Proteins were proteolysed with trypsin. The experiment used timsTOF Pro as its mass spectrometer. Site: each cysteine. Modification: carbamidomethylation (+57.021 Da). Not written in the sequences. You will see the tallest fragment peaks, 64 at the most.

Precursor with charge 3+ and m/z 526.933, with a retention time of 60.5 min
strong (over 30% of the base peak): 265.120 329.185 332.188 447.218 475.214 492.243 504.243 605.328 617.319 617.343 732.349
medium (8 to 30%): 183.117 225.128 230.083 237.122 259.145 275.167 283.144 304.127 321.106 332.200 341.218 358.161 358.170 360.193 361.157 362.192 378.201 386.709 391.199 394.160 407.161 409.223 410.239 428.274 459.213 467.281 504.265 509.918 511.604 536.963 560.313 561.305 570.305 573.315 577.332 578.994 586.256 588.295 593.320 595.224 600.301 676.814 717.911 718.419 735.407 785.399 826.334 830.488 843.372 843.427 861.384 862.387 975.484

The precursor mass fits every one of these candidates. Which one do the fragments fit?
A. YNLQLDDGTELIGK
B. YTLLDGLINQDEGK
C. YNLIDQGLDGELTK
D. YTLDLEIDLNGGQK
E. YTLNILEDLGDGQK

E fits best. Number of matched b and y ions: 2 for A, 2 for B, 1 for C, 4 for D and 12 for E.

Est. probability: 0.99
Fragment assignments: a2 (237.122), b2 (265.120), y2 (275.167), y3 (332.188), LNI internal (341.218), LED internal (358.161), y7-NH3^2 (358.170), b3-H2O (360.193), b3 (378.201), y4 (447.218), b4-NH3 (475.214), b4 (492.243), y5 (504.243), a5 (577.332), b5-NH3 (588.295), y6-NH3 (600.301), b5 (605.328), y6 (617.319), b6 (718.419), y7 (732.349), y8-H2O (843.372), y8 (861.384)